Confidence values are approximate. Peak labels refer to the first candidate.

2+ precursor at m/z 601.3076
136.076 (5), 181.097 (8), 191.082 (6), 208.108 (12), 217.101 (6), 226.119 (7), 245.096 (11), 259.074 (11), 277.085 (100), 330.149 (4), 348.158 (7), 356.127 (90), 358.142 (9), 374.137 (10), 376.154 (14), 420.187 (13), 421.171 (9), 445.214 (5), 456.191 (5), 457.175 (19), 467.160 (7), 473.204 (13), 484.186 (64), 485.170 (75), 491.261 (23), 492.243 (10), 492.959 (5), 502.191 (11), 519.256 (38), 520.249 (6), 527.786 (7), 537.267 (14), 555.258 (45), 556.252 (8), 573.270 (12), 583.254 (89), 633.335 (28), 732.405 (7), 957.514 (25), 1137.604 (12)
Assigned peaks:
136.08	Y immonium
181.10	b2-CH4SO
217.10	a2
245.10	b2
519.26	y4-NH3
527.79	y9²⁺
633.34	y5
732.41	y6
957.51	y8
Call: M[+15.9949]PPQVPPRTY
Match confidence: highly likely
Formula: C54H84N14O15S
Theoretical neutral mass: 1200.5961 Da
Error: +3.8 ppm
Explained intensity: 16%
Bonds covered: 4 of 9
Source protein: Phosphatidylinositol 4-phosphate 3-kinase C2 domain-containing subunit beta (PIK3C2B, O00750)
Location: 280-289
Organism: Homo sapiens
Measured neutral mass: 1200.601 Da
Order not shown by the fragments: P3-Q4, P6-Y10

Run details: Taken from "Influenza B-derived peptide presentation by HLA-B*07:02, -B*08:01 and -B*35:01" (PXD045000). Organism(s): Homo sapiens. Recorded for this sample: strain: C1R.B*35:01; material: B-lymphoblastoid cells; genotype: transfected with HLA-B*35:01; treatment: uninfected; extract: HLA class I peptides immunopurified with W6/32 antibody; fraction: pool 1. Protease treatment was omitted before the peptides were measured. The experiment used Q Exactive as its mass spectrometer.